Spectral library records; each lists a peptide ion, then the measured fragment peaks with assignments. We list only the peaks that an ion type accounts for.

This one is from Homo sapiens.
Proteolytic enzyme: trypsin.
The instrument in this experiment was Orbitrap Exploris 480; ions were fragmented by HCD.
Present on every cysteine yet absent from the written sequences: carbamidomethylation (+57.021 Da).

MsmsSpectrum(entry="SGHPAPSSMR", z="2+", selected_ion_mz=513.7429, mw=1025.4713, masses=[141.103, 158.093, 169.097, 175.119, 195.088, 235.120, 254.125, 264.110, 282.121, 289.142, 306.160, 373.188, 432.712, 441.717, 450.209, 504.736, 560.253, 577.278, 648.316, 728.343, 745.367], heights=[3, 1, 2, 5, 2, 2, 5, 12, 34, 3, 1, 2, 4, 5, 1, 1, 3, 17, 7, 4, 100], ion=["internal-PA-CO", "y1-NH3", "internal-PA", "y1", "internal-GH", "internal-HP", "a3", "b3-H2O", "b3", "y5++", "y2", "y7++", "y8-H2O++", "y8++", "b5", "prec-H2O++", "y5-NH3", "y5", "y6", "y7-NH3", "y7"])
How sure: high, 99%

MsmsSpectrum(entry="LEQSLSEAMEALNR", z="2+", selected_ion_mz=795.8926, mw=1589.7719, masses=[173.129, 175.119, 188.103, 198.088, 201.124, 215.139, 216.098, 240.098, 243.134, 258.109, 272.136, 288.119, 289.162, 311.172, 327.130, 329.182, 345.141, 371.193, 402.246, 440.214, 458.224, 473.283, 543.314, 553.299, 571.308, 602.326, 665.825, 733.366, 804.403, 915.435, 933.446, 1002.469, 1003.460, 1020.478, 1133.562, 1202.583, 1220.594, 1330.641, 1331.628, 1348.653], heights=[3, 9, 3, 7, 4, 18, 8, 5, 17, 5, 2, 2, 7, 4, 5, 3, 2, 10, 5, 9, 7, 14, 3, 3, 2, 12, 12, 21, 34, 3, 30, 5, 3, 100, 32, 4, 49, 2, 8, 16], ion=["internal-SL-CO", "y1", "internal-QS-CO", "internal-QS-H2O", "internal-SL", "a2", "internal-QS", "internal-EQ-H2O", "b2", "internal-EQ", "y2-NH3", "internal-SEA", "y2", "internal-QSL-H2O", "internal-EQS-H2O", "internal-QSL", "internal-EQS", "b3", "y3", "b4-H2O", "b4", "y4", "a5", "b5-H2O", "b5", "y5", "y12-H2O++", "y6", "y7", "y8-H2O", "y8", "y9-H2O", "y9-NH3", "y9", "y10", "y11-H2O", "y11", "y12-H2O", "y12-NH3", "y12"])
How sure: high, 99%

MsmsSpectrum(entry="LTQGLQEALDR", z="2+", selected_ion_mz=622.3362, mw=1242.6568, masses=[158.092, 175.119, 187.145, 197.129, 215.139, 474.266, 506.265, 603.311, 731.368, 844.455, 901.474, 1012.501, 1029.529], heights=[18, 92, 25, 15, 20, 18, 31, 28, 37, 20, 100, 27, 43], ion=["y1-NH3", "y1", "a2", "b2-H2O", "b2", "y4", "y9-H2O++", "y5", "y6", "y7", "y8", "y9-NH3", "y9"])
How sure: high, 99%

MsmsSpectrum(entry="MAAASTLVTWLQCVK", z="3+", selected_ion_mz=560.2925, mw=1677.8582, masses=[129.102, 130.086, 133.043, 147.113, 159.092, 175.090, 203.085, 246.127, 274.122, 345.159, 402.180, 406.212, 408.708, 515.228, 517.242, 533.237, 534.271, 628.310, 646.323, 647.355, 833.434, 934.480, 1033.552], heights=[31, 22, 28, 44, 100, 29, 20, 16, 26, 15, 16, 37, 12, 16, 20, 11, 35, 14, 13, 80, 53, 61, 14], ion=["y1-H2O", "y1-NH3", "imm(C(cam))", "y1", "imm(W)", "a2", "b2", "a3", "b3", "b4", "internal-LQC", "y3", "y6-NH3++", "b6-H2O", "y4-NH3", "b6", "y4", "b7-H2O", "b7", "y5", "y6", "y7", "y8"])
How sure: high, 99%

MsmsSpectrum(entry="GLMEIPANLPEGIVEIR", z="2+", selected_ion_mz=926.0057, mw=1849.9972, masses=[143.118, 169.097, 171.113, 175.119, 183.149, 211.144, 261.091, 283.141, 288.203, 300.155, 302.153, 340.187, 374.174, 396.224, 403.201, 431.196, 526.268, 544.280, 654.368, 686.417, 912.515, 1025.597, 1139.643, 1210.686, 1307.731, 1420.822], heights=[4, 3, 5, 9, 4, 4, 17, 8, 5, 5, 10, 3, 3, 5, 7, 24, 2, 3, 3, 5, 31, 5, 6, 4, 100, 4], ion=["a2", "internal-PA", "b2", "y1", "internal-IP-CO", "internal-IP", "internal-ME", "internal-PAN", "y2", "internal-EGI", "b3", "internal-EIP", "internal-LME", "internal-IPAN", "a4", "b4", "b5-H2O", "b5", "y12++", "y6", "y8", "y9", "y10", "y11", "y12", "y13"])
How sure: high, 99%